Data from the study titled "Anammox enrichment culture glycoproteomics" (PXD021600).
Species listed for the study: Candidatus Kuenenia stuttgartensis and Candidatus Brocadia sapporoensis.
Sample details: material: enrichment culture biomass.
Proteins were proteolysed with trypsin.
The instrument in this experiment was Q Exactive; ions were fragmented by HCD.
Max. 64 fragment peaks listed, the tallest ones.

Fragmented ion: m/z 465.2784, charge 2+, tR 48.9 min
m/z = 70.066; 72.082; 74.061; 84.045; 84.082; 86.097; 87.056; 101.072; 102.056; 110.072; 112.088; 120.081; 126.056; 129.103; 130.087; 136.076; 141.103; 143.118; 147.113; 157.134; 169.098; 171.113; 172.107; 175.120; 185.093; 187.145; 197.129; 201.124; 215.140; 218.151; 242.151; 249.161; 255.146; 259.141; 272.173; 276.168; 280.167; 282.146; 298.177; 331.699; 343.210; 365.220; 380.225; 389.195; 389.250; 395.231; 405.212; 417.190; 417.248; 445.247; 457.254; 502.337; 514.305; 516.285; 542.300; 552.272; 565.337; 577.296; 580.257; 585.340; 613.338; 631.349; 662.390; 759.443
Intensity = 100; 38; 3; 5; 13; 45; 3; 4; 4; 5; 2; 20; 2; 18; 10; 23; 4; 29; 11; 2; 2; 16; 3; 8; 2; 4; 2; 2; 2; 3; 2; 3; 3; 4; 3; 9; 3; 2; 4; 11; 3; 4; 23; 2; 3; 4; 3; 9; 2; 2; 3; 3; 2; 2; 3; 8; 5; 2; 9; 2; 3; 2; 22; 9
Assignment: VAPPSLFAK [0.99]
Mods: none | Theoretical neutral mass: 928.5382 Da | Precursor mass error: +4.3 ppm | Matched intensity: 73% | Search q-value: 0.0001 | Protein: Formate dehydrogenase, cytochrome b556 (FDO) subunit-like protein (fdoI, A0A2C9CK90) | Organism: Kuenenia stuttgartiensis | Observed mass: 928.542 Da | Residues whose order the peaks leave open: V1-A2, S5-L6
Peak annotations: 70.066 [immonium P], 86.097 [immonium L/I], 72.082 [immonium V], 143.118 [a2], 380.225 [y7++], 662.390 [y6], 120.081 [immonium F], 129.103 [y1-H2O], 171.113 [b2], 84.082 [immonium K-NH3], 331.699 [y6++], 147.113 [y1], 130.087 [y1-NH3], 759.443 [y7], 565.337 [b6], 395.231 [int(PPSL)], 298.177 [int(PSL)], 141.103 [int(AP-CO)], 365.220 [b4], 542.300 [int(PPSLF)], 613.338 [int(PPSLFA)], 280.167 [int(PSL-H2O)], 218.151 [y2], 185.093 [int(PS)], 201.124 [y2-NH3], 282.146 [int(PPS)], 169.098 [int(AP)], 516.285 [int(PSLFA)], 445.247 [int(PSLF)]